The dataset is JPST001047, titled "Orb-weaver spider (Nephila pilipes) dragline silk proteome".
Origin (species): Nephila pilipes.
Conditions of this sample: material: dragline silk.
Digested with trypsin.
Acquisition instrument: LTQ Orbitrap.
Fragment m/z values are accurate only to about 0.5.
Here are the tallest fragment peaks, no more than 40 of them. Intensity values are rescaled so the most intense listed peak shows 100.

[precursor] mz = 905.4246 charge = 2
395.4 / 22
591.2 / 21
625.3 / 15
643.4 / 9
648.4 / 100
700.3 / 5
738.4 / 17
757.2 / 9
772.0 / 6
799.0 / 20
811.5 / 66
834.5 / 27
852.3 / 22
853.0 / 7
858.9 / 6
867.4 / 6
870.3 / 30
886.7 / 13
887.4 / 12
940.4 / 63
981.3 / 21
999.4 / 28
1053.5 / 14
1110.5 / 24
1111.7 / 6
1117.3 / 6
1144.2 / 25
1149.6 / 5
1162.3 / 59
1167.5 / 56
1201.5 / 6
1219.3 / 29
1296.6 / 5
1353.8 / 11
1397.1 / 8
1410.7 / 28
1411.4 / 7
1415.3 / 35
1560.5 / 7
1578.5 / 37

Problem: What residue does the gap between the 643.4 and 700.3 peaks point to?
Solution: Gap of 56.9 observed, consistent with residue mass 57.0 for glycine (G).

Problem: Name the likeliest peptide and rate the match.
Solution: AAAGEGGEGGIEYGPVYGR (prob. 0.99)

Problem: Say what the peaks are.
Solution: 395.4 = y3, 591.2 = y5, 625.3 = b8-H2O, 643.4 = b8, 648.4 = y6, 700.3 = b9, 757.2 = b10, 799.0 = y16²⁺, 811.5 = y7, 834.5 = y17²⁺, 852.3 = b11-H2O, 870.3 = b11, 940.4 = y8, 981.3 = b12-H2O, 999.4 = b12, 1053.5 = y9, 1110.5 = y10, 1111.7 = y10 isotope, 1149.6 = y11-H2O, 1162.3 = b13, 1167.5 = y11, 1201.5 = b14-H2O, 1219.3 = b14, 1296.6 = y12, 1353.8 = y13, 1410.7 = y14, 1415.3 = b16, 1560.5 = b17-H2O, 1578.5 = b17

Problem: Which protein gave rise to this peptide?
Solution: Major ampullate spidroin 3B variant 1 (MaSp3B1, A0A8X6QY90), residues 616 to 634.

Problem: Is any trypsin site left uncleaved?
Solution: No, none.

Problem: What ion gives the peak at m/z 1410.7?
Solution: The identity of the m/z 1410.7 peak is y14: the last 14 residues (GGEGGIEYGPVYGR), charge 1+.

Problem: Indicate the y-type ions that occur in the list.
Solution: y3, y5, y6, y7, y8, y9, y10, y11, y12, y13, y14, y16 and y17.